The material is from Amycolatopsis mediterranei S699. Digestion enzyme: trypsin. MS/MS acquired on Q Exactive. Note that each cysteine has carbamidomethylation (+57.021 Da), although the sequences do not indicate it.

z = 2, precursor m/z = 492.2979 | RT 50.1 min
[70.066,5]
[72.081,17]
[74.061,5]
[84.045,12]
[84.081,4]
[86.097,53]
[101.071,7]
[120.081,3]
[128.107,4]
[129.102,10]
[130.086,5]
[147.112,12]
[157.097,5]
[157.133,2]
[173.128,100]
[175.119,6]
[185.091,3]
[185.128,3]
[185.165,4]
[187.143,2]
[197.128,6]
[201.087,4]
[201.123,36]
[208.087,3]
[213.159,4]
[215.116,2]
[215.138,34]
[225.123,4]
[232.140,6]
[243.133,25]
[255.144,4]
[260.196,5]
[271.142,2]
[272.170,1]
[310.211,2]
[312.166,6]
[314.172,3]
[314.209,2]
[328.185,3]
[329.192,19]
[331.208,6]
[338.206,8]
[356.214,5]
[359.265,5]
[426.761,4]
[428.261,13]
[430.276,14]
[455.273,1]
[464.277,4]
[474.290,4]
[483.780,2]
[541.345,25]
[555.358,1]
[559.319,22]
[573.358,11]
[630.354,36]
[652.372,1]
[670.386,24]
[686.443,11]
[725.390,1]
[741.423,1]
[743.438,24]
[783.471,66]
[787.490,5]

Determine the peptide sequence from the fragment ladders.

At charge 2+, a precursor m/z of 492.2979 gives a neutral mass of 982.581 Da.

y ions read from the C-terminal end; the starting point is water plus a proton (19.018):
y1 175.119: +156.101 = R
y2 272.170: +97.051 = P
y3 329.192: +57.022 = G
y4 428.261: +99.069 = V
y5 541.345: +113.084 = L/I
y6 670.386: +129.041 = E
y7 783.471: +113.085 = L/I
What is left from the last y ion to MH+: 200.12 = perhaps L/I + S, or T + V (order unknown)

Reading the b ions from the N-terminus, with a proton (1.007) as the start:
b2 201.123: +200.116 = perhaps L/I + S, or T + V (order unknown)
b3 314.209: +113.086 = L/I

Reading, N- to C-terminus: [200.116]LELVGPR (unresolved stretches are given as masses). L = Leu or Ile.

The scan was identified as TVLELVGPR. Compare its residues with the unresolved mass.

Gap 200.116 -> TV (200.116)
Calculated mass 982.581 Da; observed 982.581 Da.

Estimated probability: 99%
What each peak is:
175.119: y1
272.170: y2
329.192: y3
428.261: y4
541.345: y5
670.386: y6
783.471: y7
201.123: b2
314.209: b3
255.144: y2-NH3
312.166: y3-NH3
652.372: y6-H2O
74.061: a1
173.128: a2
483.780: prec-NH3^2
129.102: internal VG-CO
157.097: internal VG
185.165: internal VL-CO
213.159: internal VL
70.066: Imm-P
72.081: Imm-V
84.045: Imm-E-H2O
86.097: Imm-L/I
Likely co-fragmented peptide: ELLAEVVGR, 2+, precursor 493.29. Ions: y2 232.140, b2 243.133, y3 331.208, y4 430.276, y5 559.319, y6 630.354, y7 743.438